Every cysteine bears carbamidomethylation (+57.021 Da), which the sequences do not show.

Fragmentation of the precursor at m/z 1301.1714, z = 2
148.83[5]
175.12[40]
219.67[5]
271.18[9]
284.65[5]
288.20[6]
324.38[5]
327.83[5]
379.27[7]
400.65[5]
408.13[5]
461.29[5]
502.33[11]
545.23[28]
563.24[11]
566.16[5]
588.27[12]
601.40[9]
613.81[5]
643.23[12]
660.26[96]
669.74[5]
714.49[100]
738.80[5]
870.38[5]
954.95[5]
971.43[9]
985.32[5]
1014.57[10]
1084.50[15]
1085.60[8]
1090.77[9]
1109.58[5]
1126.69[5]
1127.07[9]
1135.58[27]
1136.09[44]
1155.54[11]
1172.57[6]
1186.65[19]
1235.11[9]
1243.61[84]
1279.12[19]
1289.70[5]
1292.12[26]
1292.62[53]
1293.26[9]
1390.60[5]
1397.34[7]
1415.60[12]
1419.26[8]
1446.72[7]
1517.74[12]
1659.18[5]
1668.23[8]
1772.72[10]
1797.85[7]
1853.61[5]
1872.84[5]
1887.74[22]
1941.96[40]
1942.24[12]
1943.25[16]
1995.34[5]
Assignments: y1+ 175.12, y2-NH3+ 271.18, y2+ 288.20, y4+ 502.33, b5+ 545.23, y5+ 601.40, b6-NH3+ 643.23, b6+ 660.26, y6+ 714.49
Proposed sequence: DSEGRDPLTIAMETANADIVTLLR
Reliability: 0.90
Modified residues: none
Elemental formula: C109H185N31O40S
Precursor error: +6.4 ppm
Intensity explained: 31%
Source protein: Arf-GAP with coiled-coil, ANK repeat and PH domain-containing protein 1 (ACAP1, Q15027)
Observed mass: 2600.328 Da
Order taken from the database: D1-R5, P7-D18, T21-L22

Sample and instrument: This sample is of Homo sapiens origin. Sample details: clinical group: histologically normal; time: adult; material: CD8+ T cells; extract: basic reversed-phase peptide fractionation; method: basic reversed-phase fractionation, LTQ Orbitrap Elite; fraction: 03. Cleaved with trypsin. The spectra were recorded with HCD fragmentation.